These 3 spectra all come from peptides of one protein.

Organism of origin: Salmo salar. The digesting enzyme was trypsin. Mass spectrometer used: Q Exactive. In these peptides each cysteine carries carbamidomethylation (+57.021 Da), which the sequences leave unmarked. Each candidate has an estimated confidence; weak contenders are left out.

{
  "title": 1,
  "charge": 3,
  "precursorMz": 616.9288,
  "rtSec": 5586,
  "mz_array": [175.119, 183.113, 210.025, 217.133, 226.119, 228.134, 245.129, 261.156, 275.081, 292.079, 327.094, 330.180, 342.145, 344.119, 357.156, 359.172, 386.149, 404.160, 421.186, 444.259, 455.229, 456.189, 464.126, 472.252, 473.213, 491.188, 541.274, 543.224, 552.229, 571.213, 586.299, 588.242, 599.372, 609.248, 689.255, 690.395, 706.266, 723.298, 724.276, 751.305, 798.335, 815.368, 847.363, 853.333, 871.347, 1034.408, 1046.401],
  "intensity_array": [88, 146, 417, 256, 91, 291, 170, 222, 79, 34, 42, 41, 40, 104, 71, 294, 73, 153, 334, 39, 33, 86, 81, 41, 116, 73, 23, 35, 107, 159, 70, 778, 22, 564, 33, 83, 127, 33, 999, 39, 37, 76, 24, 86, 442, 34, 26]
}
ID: INPFNNDYFN[Deamidated]GMCNK
Confidence: confident, 99%
Peak identities:
261.156 y2
421.186 y3
552.229 y4
609.248 y5
724.276 y6
871.347 y7
1034.408 y8
228.134 b2
472.252 b4
586.299 b5
815.368 b7
404.160 y3-NH3
455.229 b4-NH3
798.335 b7-NH3
444.259 a4
217.133 int(PF-CO)
245.129 int(PF)
275.081 int(CN)
292.079 int(MC)
344.119 int(NND)
359.172 int(NPF)
464.126 int(N[Deamidated]GMC)
473.213 int(NPFN)
491.188 int(FNND)
588.242 int(PFNND)
751.305 int(PFNNDY)

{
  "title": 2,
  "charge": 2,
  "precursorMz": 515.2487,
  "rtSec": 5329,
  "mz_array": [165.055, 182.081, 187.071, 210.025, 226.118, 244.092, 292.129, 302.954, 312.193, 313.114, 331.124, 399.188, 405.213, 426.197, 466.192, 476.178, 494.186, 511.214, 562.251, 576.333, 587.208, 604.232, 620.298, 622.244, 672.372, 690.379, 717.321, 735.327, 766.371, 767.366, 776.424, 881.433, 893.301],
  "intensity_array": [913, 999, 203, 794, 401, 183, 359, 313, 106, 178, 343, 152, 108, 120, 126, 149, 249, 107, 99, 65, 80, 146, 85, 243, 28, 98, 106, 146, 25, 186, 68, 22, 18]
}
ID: SGGEYQLIY
Confidence: confident, 99%
Peak identities:
182.081 y1
331.124 b4
494.186 b5
622.244 b6
735.327 b7
313.114 b4-H2O
476.178 b5-H2O
604.232 b6-H2O
717.321 b7-H2O
466.192 a5
244.092 int(GGE)
405.213 int(YQL)

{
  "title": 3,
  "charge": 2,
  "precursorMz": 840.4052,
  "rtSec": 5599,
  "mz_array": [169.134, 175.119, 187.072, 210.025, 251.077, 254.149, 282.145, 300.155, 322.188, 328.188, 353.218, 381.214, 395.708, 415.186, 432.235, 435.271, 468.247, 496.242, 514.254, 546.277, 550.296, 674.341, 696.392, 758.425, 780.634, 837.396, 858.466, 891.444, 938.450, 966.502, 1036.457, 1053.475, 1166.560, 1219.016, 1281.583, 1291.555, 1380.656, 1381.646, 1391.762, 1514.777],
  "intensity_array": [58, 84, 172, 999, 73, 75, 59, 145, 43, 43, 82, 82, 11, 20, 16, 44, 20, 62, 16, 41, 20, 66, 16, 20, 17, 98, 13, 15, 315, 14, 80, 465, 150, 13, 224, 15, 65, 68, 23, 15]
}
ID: EGLVDIN[Deamidated]TYQNWAR
Confidence: confident, 99%
Peak identities:
175.119 y1
432.235 y3
546.277 y4
674.341 y5
837.396 y6
938.450 y7
1053.475 y8
1166.560 y9
1281.583 y10
1380.656 y11
187.072 b2
300.155 b3
514.254 b5
1036.457 y8-NH3
282.145 b3-H2O
381.214 b4-H2O
496.242 b5-H2O
328.188 int(LVD)

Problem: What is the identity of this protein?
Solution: Complement component C9 (c9, A0A1S3LT49).

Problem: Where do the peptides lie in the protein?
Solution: INPFNNDYFNGMCNK (174-188), SGGEYQLIY (350-358), EGLVDINTYQNWAR (446-459).

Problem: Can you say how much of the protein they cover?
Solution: 6% (38 of 602 residues).